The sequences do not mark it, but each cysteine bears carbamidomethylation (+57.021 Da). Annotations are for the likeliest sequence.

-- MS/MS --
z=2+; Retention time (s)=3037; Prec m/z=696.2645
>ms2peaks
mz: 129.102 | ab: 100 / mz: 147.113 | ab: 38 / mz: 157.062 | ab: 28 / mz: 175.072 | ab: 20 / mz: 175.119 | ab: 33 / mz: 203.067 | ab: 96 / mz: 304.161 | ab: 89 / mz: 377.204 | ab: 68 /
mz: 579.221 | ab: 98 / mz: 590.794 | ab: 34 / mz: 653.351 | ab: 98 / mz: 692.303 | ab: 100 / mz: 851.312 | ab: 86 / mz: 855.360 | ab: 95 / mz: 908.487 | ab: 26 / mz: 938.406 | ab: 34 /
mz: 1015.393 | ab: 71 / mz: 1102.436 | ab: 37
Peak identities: 175.072 [a2], 175.119 [y1], 203.067 [b2], 304.161 [y2], 579.221 [y4], 692.303 [y5], 855.360 [y6], 1015.393 [y7], 1102.436 [y8]
Candidates, best first:
1) SDSSCYLCDER - 99%
Mods: only the fixed ones | Formula: C53H82N16O24S2 | Explained intensity: 55% | Bond coverage: 8 of 10 | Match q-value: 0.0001 | Precursor neutral mass: 1390.514 Da | Stretches of unproven order: S1-D2, C8-D9

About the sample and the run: The protease used was trypsin. Spectra were acquired on Q Exactive.